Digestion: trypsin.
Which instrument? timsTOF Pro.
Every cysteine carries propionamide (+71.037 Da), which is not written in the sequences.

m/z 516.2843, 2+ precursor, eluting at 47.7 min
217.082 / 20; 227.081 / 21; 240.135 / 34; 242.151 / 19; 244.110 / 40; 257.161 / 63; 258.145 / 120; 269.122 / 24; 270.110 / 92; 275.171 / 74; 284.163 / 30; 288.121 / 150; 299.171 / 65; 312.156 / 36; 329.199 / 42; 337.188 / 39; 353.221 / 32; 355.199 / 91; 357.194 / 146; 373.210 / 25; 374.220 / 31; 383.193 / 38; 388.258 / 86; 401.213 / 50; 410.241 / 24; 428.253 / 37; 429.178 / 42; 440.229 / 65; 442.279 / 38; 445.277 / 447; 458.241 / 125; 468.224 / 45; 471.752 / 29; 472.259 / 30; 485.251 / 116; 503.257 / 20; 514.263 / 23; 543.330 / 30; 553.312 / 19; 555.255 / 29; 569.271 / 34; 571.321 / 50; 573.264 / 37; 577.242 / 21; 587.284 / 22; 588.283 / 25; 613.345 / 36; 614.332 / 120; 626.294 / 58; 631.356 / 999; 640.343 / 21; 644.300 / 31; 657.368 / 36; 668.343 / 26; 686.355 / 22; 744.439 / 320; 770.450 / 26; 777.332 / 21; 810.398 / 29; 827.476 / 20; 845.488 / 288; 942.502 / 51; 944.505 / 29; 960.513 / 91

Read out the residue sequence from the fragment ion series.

The neutral mass is 1030.554 Da for the 2+ precursor at m/z 516.2843.

Stepping through the y ions from the C-terminus, beginning from water plus a proton (19.018):
y2 275.171: +256.153 = tentatively K + Q, order unknown
y3 388.258: +113.087 = L/I
y4 445.277: +57.019 = G
y5 631.356: +186.079 = W
y6 744.439: +113.083 = L/I
y7 845.488: +101.049 = T
y8 960.513: +115.025 = D
Last y -> MH+ (whole peptide): 71.05 = A

b series, N-terminal end first, starting from the mass of a proton (1.007):
b(n) 288.121: +287.114 = tentatively C(+71.04) + L/I, or T + W, order unknown
b(n) 587.284: +299.163 = tentatively L/I + W, order unknown
b(n) 644.300: +57.016 = G
Last b -> MH+ - H2O (whole peptide): 369.25 = a gap (residues unknown)

Together the steps give ADTLWGL(256.153 Da), with each open stretch written as its mass. L is written for L/I.

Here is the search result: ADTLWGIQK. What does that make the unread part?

256.153: QK, 256.154 by calculation
The peptide's calculated mass is 1030.545 Da.

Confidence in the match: very strong
What each peak is: int DT at 217.082, int IQ at 242.151, int WG at 244.110, y(2)-H2O at 257.161, y(2)-NH3 at 258.145, b(3)-H2O at 270.110, y(2) at 275.171, b(3) at 288.121, int GIQ at 299.171, int LWG at 357.194, b(4)-H2O at 383.193, y(3) at 388.258, y(4)-NH3 at 428.253, y(4) at 445.277, int TLWG at 458.241, y(8)-H2O 2+ at 471.752, int WGIQ at 485.251, b(5)-H2O at 569.271, b(5) at 587.284, y(5)-NH3 at 614.332, b(6)-H2O at 626.294, y(5) at 631.356, b(6) at 644.300, y(6) at 744.439, y(7)-H2O at 827.476, y(7) at 845.488, y(8)-H2O at 942.502, y(8) at 960.513